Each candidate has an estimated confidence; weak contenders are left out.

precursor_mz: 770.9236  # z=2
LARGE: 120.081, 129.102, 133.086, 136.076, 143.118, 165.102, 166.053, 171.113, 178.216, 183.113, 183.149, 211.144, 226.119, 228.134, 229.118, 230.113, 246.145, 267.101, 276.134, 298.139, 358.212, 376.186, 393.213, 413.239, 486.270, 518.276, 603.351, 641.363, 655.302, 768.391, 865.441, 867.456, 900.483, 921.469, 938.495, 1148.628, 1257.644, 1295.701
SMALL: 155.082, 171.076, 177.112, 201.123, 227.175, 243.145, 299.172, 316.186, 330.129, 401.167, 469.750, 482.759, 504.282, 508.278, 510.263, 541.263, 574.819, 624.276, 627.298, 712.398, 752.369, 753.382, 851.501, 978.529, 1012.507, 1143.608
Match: VAINKDPEAPIFQV (secure)
Elemental formula: C71H113N17O21 | Theoretical neutral mass: 1539.8297 Da | Mass error: +1.9 ppm | Cleavages seen: 9 of 13 | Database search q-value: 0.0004 | Protein: Electron transfer flavoprotein subunit alpha, mitochondrial (ETFA, P13804) | Residues: 297-310 | Organism: Homo sapiens | Precursor neutral mass: 1539.833 Da
What each peak is:
mz,ion
120.081,immonium F
143.118,a2
171.113,b2
183.149,internal PI-CO
211.144,internal PI
228.134,y2-H2O
229.118,y2-NH3
243.145,internal NK
246.145,y2
276.134,internal FQ
298.139,internal PEA
299.172,internal AIN
358.212,internal PIF
376.186,y3-NH3
393.213,y3
469.750,b9 2+
486.270,internal PIFQ
508.278,internal PEAPI
518.276,b10 2+
574.819,b11 2+
603.351,y5
641.363,b6
867.456,b8
900.483,y8
921.469,b9-NH3
938.495,b9
1143.608,y10
1148.628,b11
1257.644,y11
1295.701,b12

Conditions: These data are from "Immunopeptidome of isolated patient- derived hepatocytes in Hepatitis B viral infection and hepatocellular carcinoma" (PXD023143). Sample species: Homo sapiens. Recorded for this sample: extract: HLA-I bound peptides (immunoprecipitation). The peptides were measured without protease digestion. MS/MS on Orbitrap Fusion Lumos, fragmentation by HCD.